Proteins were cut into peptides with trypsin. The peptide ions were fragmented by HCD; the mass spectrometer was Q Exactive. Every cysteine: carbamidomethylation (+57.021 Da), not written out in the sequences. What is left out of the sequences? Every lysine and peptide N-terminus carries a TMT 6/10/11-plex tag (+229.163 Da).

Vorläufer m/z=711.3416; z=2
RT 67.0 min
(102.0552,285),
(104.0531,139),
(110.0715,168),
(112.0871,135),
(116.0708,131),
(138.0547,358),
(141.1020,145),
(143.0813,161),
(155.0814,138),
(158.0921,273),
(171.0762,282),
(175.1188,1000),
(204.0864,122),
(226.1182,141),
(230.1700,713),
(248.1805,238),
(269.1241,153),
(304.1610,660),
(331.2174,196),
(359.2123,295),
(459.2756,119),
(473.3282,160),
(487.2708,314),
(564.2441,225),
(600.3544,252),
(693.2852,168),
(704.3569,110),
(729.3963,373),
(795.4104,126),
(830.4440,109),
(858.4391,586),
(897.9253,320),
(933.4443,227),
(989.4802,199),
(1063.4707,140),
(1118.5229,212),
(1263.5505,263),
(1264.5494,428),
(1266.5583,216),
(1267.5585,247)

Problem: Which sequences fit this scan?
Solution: EQLEEMEER (confidence 99%)

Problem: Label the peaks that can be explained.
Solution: 102.0552 -> Imm-E, 104.0531 -> Imm-M, 112.0871 -> Imm-R-NH3, 158.0921 -> y1-NH3, 175.1188 -> y1, 230.1700 -> tag ion, 304.1610 -> y2, 331.2174 -> a1, 359.2123 -> b1, 459.2756 -> a2, 487.2708 -> b2, 564.2441 -> y4, 600.3544 -> b3, 693.2852 -> y5, 729.3963 -> b4, 830.4440 -> a5, 858.4391 -> b5, 989.4802 -> b6, 1063.4707 -> y8, 1118.5229 -> b7

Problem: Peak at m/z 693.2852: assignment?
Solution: m/z 693.2852 = y5; the last 5 residues (EMEER), charge 1+.